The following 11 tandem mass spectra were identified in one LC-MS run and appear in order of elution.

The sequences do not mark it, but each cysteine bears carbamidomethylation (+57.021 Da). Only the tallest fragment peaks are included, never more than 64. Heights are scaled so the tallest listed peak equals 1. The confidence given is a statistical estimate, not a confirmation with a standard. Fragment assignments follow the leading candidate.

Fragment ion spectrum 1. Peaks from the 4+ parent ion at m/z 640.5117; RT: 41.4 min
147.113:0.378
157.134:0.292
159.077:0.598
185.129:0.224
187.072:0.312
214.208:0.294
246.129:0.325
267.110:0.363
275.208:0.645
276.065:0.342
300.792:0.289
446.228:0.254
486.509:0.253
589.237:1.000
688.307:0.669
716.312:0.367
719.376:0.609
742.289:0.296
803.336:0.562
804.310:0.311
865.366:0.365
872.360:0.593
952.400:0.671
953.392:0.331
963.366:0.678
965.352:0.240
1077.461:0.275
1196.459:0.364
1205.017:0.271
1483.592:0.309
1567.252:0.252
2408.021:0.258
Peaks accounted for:
147.113 → y1 +K
275.208 → y2 +K
865.366 → y7
952.400 → y8 +S
1196.459 → y10 +DE
1483.592 → y13 +TGE
742.289 → y13^2
589.237 → b5
688.307 → b6 +V
803.336 → b7 +D
963.366 → b8 +C
804.310 → b14^2
159.077 → TG internal
187.072 → GE internal
276.065 → DC internal
Assignment: KCNGEVDCITGEDESGCEEDKK, probability 90%
Monoisotopic mass: 2558.0207 Da
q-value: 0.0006

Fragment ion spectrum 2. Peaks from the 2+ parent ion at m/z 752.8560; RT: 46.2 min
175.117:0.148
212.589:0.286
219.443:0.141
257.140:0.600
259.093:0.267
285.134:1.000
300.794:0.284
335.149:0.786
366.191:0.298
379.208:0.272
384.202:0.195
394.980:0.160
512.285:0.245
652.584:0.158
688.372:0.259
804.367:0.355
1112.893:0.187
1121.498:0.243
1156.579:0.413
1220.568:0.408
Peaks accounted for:
175.117 → y1 +R
335.149 → y2 +C
804.367 → y6
1121.498 → y9 +GM[+15.9949]L
1220.568 → y10 +V
285.134 → b2 +HF
384.202 → b3 +V
1156.579 → y10-64
366.191 → b3-18
257.140 → a2
Assignment: HFVGM[+15.9949]LPEKDCR, probability 90%
Monoisotopic mass: 1503.6963 Da
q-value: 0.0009

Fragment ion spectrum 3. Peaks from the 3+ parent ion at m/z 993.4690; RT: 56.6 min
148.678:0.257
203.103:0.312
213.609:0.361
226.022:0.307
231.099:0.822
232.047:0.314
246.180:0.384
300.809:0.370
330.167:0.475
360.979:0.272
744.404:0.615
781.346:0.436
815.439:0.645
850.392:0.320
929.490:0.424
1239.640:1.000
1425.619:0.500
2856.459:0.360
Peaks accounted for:
246.180 → y2 +VK
744.404 → y7
815.439 → y8 +A
1239.640 → y12
231.099 → b2 +TE
330.167 → b3 +V
781.346 → b8
1425.619 → b14
203.103 → a2
Assignment: TEVAAGDHPTDAEMKGEPNNVAGNQAQVK, probability 90%
Monoisotopic mass: 2977.3836 Da
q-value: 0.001

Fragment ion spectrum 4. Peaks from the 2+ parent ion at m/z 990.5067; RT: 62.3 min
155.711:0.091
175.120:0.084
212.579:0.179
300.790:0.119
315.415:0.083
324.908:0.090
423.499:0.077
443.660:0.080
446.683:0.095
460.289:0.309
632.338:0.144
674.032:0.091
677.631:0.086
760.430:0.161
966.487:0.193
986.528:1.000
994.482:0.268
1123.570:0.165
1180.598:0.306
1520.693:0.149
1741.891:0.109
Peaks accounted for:
175.120 → y1 +R
460.289 → y4 +AIT
632.338 → y6 +GD
760.430 → y7 +K
986.528 → y9 +PE
1123.570 → y10 +H
1180.598 → y11 +G
994.482 → b9
1520.693 → b14
966.487 → a9
Assignment: VLTEDELGHPEKGDAITR, probability 90%
Monoisotopic mass: 1978.9960 Da
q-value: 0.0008

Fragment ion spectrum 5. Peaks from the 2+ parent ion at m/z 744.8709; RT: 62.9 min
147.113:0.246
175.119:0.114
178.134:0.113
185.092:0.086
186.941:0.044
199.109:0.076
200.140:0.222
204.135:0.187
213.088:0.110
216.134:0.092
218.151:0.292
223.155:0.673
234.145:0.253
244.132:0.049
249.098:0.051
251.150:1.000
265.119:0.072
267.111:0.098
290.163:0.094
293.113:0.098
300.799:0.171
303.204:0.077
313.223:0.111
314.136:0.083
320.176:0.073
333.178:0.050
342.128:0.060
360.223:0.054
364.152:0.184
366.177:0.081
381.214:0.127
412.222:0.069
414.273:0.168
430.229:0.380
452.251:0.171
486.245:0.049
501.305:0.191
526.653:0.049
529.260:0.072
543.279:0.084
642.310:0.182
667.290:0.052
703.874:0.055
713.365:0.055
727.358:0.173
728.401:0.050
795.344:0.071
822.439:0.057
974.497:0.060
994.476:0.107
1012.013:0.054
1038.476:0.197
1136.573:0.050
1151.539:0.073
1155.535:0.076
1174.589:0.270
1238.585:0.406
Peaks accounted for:
147.113 → y1 +K
204.135 → y2 +G
303.204 → y3 +V
360.223 → y4 +G
667.290 → y6 +M[+15.9949]C
795.344 → y7 +Q
1038.476 → y10 +GSV
1151.539 → y11 +L
1238.585 → y12 +S
251.150 → b2 +HL
822.439 → b8
1174.589 → y12-64
320.176 → b3-18
223.155 → a2
244.132 → GSV internal
Assignment: HLSLGSVQM[+15.9949]CGVGK, probability 99%
Monoisotopic mass: 1487.7225 Da
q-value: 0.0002

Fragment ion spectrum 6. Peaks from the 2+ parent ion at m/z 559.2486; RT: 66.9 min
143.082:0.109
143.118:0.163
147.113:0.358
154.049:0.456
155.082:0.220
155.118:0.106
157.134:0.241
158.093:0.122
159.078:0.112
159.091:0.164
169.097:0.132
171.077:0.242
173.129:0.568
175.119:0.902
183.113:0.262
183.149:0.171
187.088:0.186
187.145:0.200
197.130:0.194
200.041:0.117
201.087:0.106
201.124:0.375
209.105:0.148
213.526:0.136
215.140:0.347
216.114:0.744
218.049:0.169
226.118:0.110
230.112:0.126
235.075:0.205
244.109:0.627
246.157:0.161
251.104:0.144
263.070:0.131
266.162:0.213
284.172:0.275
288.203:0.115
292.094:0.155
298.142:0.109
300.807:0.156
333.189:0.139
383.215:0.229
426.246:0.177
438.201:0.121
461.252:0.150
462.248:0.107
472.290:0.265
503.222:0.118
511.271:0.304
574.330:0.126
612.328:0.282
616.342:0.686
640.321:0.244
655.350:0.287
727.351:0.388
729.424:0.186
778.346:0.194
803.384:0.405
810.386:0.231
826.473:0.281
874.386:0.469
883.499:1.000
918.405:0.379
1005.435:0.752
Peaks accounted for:
147.113 → y1 +K
284.172 → y2 +H
426.246 → y4 +AA
612.328 → y5 +W
727.351 → y6 +D
874.386 → y7 +M[+15.9949]
244.109 → b2 +GW
266.162 → y2-18
810.386 → y7-64
216.114 → a2
159.091 → immonium W
Assignment: GWM[+15.9949]DWAAHK, probability 99%
Monoisotopic mass: 1116.4811 Da
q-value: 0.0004

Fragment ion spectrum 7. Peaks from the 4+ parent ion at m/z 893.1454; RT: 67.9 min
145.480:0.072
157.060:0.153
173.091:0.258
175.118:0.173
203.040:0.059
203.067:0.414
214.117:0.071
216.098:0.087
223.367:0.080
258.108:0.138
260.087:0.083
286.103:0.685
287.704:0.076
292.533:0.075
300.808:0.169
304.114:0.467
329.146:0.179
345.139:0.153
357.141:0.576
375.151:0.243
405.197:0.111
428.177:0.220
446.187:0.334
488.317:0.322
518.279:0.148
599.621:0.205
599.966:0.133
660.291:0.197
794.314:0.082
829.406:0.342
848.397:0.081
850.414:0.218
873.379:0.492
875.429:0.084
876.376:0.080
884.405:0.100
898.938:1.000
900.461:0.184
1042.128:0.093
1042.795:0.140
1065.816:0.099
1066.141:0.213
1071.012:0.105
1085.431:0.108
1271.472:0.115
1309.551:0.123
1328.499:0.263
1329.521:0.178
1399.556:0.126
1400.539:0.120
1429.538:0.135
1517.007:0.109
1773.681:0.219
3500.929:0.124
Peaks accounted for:
175.118 → y1 +R
488.317 → y4 +LTV
900.461 → y8
850.414 → y15^2
898.938 → y16^2 +P
599.621 → y16^3
1071.012 → y19^2 +SQE
1042.128 → y29^3
1065.816 → y30^3 +A
203.067 → b2 +SD
304.114 → b3 +T
375.151 → b4 +A
446.187 → b5 +A
1429.538 → b15
1773.681 → b18 +SQE
286.103 → b3-18
357.141 → b4-18
428.177 → b5-18
173.091 → TA internal
216.098 → SQ internal
258.108 → QE internal
345.139 → SQE internal
Assignment: SDTAAGGECAGHDSLSQEPPGCSNQRPAEDLTVR, probability 90%
Monoisotopic mass: 3568.5543 Da
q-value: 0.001

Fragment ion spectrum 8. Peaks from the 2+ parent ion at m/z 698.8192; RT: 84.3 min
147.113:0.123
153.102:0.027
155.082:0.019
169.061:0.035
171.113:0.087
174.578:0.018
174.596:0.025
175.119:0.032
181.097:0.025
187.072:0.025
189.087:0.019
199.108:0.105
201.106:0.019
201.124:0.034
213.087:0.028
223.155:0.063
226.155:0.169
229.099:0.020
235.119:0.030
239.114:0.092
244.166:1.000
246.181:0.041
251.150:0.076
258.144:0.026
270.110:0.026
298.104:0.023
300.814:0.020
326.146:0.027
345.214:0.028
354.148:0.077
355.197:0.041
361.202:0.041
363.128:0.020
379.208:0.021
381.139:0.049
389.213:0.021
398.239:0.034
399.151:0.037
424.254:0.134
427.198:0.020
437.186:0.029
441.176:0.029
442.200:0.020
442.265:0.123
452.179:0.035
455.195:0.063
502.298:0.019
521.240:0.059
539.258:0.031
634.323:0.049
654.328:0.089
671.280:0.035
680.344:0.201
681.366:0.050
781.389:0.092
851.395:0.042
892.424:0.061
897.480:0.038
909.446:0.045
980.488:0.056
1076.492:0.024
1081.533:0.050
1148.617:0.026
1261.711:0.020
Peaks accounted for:
147.113 → y1 +K
246.181 → y2 +V
361.202 → y3 +D
521.240 → y4 +C
634.323 → y5 +L
781.389 → y6 +F
909.446 → y7 +Q
980.488 → y8 +A
1081.533 → y9 +T
187.072 → b2 +EG
892.424 → y7-17
169.061 → b2-18
298.104 → b3-18
399.151 → b4-18
Assignment: EGETAQFLCDVK, probability 90%
Monoisotopic mass: 1395.6340 Da
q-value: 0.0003

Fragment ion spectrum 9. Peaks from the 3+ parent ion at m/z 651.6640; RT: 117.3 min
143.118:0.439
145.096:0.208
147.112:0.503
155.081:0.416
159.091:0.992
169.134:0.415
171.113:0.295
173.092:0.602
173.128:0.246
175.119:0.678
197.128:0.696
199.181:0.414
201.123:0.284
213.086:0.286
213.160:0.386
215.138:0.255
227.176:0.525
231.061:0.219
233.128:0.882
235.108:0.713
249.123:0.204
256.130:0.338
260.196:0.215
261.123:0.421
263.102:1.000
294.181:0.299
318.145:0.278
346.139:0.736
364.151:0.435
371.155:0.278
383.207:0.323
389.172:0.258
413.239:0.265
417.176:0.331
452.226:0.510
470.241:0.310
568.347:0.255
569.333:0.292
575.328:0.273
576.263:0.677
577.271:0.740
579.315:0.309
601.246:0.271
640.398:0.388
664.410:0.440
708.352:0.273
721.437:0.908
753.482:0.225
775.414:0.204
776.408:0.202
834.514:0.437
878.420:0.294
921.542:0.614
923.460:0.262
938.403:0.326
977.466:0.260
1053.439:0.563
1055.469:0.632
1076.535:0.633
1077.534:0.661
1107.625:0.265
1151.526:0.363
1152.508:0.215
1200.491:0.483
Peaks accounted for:
147.112 → y1 +K
294.181 → y2 +F
579.315 → y5 +GDL
708.352 → y6 +E
938.403 → y8 +DD
1053.439 → y9 +D
1200.491 → y10 +F
640.398 → b6
753.482 → b7 +I
Assignment: VKPTTIIFDDDEGDLFK, probability 90%
Monoisotopic mass: 1951.9779 Da
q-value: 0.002

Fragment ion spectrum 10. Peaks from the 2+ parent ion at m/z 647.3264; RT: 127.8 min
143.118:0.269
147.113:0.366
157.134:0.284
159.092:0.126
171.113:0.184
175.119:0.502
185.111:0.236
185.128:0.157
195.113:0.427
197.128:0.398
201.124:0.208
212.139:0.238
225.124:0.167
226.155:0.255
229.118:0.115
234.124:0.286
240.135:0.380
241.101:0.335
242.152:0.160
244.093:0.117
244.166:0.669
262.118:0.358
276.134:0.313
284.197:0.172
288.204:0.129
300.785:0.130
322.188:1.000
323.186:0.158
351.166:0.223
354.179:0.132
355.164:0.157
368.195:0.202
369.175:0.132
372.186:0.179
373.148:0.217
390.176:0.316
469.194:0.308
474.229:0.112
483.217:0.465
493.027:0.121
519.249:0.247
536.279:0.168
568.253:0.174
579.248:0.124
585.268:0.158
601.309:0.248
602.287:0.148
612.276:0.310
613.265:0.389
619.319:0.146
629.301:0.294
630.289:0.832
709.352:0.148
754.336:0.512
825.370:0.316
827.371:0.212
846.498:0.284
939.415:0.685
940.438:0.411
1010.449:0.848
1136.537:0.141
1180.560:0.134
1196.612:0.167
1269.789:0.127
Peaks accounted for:
175.119 → y1 +R
322.188 → y2 +F
568.253 → y4 +MD
754.336 → y5 +W
825.370 → y6 +A
939.415 → y7 +N
1010.449 → y8 +A
1180.560 → y10 +GI
171.113 → b2 +LG
284.197 → b3 +I
143.118 → a2
242.152 → GIA internal
159.092 → immonium W
Assignment: LGIANAWMDFR, probability 99%
Monoisotopic mass: 1292.6336 Da
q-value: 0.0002

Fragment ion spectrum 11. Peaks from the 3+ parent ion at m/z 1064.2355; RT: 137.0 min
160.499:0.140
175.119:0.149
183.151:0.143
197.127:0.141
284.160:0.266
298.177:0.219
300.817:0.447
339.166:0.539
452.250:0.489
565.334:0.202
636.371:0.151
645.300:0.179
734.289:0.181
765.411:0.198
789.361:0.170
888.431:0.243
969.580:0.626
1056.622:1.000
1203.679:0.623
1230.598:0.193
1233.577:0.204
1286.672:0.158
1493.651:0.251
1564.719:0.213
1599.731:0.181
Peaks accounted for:
175.119 → y1 +R
969.580 → y8
1056.622 → y9 +S
1203.679 → y10 +F
789.361 → b8
888.431 → b9 +V
1230.598 → b12 +LQT
197.127 → PV internal
284.160 → SPV internal
298.177 → TPV internal
Assignment: TATDIASEVLQTPVTMTDLFSPVSVWLLR, probability 90%
Monoisotopic mass: 3189.6632 Da
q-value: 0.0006

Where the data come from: The specimen is from Rattus norvegicus. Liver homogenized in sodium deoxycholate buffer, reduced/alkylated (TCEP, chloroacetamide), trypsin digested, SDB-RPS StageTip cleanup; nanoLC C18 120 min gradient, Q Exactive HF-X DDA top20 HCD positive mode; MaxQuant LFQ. The sample: strain: Sprague-Dawley; material: liver; treatment: none (standard diet alone); dose: 0 mg/kg body weight; medium: standard diet; time: 12 weeks. Proteins were digested with trypsin. Fragmentation mode: HCD.